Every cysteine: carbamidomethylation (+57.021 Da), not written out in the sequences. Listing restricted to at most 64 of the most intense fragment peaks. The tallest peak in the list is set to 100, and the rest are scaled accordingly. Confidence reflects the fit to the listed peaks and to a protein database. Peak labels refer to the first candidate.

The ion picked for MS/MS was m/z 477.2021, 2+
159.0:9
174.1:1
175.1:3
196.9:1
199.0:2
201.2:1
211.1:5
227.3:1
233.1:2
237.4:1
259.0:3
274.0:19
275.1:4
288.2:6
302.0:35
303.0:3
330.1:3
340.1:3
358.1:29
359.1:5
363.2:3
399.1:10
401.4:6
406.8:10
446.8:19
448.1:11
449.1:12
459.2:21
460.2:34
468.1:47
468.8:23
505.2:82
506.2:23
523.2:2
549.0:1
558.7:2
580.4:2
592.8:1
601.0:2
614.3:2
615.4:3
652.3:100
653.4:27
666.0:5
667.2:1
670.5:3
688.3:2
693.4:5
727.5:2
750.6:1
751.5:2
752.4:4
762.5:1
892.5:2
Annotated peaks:
ion	m/z
y1 +R	175.1
y2 +L	288.2
y3 +C	448.1
y4 +G	505.2
y5 +F	652.3
y6^2+ +C	406.8
b2 +[+26.0157]-DC	302.0
b3 +F	449.1
b5 +GC	666.0
a2	274.0
prec-H2O^2+	468.1
y5 isotope	653.4
b5 isotope	667.2
What it could be: {"[+26.0157]-DCFGCLR": "highly likely"}
Modifications: an acetaldehyde adduct on the N-terminus | Theoretical neutral mass: 952.3895 Da | Bond coverage: 6 of 6 | From protein: Barrier-to-autointegration factor (BANF1, O75531) | Precursor neutral mass: 952.390 Da

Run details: The sample analysed here came from Homo sapiens. Conditions of this sample: strain: MCF-7; material: cells; extract: immunoprecipitate, in-gel trypsin digest. Digestion of the proteins employed trypsin. MS2 resolution: low (0.5 m/z tolerance).